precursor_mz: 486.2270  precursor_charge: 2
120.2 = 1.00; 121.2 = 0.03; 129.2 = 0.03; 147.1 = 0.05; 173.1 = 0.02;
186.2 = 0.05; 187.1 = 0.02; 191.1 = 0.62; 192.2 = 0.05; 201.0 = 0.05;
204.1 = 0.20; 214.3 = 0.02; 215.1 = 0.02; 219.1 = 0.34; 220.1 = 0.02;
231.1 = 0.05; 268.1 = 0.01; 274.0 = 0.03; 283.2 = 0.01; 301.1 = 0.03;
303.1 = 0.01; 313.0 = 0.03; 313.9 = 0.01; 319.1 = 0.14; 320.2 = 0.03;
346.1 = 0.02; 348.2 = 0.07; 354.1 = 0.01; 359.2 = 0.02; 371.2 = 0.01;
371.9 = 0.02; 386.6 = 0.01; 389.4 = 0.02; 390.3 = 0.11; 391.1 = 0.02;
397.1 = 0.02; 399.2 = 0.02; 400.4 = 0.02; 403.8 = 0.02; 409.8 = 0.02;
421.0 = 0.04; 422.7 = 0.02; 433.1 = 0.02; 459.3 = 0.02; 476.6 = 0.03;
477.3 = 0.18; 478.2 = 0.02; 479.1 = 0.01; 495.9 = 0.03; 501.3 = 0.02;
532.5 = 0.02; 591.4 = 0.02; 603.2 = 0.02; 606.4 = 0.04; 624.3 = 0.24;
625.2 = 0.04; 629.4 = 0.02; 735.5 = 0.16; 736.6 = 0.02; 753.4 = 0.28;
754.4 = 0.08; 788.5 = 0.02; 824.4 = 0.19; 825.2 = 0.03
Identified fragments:
a2 191.1
b2 219.1
y7 753.4
y6 624.3
y2 204.1
y8 824.4
y7-H2O 735.5
y3 319.1
y4 390.3
y7 M+1 754.4
b3 348.2
y2-H2O 186.2
y1 147.1
y6 M+1 625.2
y6-H2O 606.4
y1-H2O 129.2
y3-H2O 301.1
y7-H2O M+1 736.6
y4 M+1 391.1
Leading candidate: FAEFSADGK (confidence 99%)
Formula: C44H62N10O15 | Calculated monoisotopic mass: 970.4396 Da | Intensity explained: 56% | Bond coverage: 7 of 8 | Stretches of unproven order: F4-S5

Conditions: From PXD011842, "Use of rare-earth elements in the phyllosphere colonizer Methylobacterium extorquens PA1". The sample was taken from Methylorubrum extorquens PA1. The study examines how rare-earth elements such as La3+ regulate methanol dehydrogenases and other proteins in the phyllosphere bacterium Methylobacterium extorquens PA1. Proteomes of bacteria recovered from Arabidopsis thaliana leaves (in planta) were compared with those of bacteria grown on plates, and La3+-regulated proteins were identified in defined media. Recorded for this sample: strain: PA1; material: bacterial cells; setting: in planta (Arabidopsis thaliana phyllosphere). The peptides come from proteins digested with trypsin. Fragmentation by HCD; spectra measured on Orbitrap Fusion. Fragment masses are of low resolution, good to about 0.5 m/z.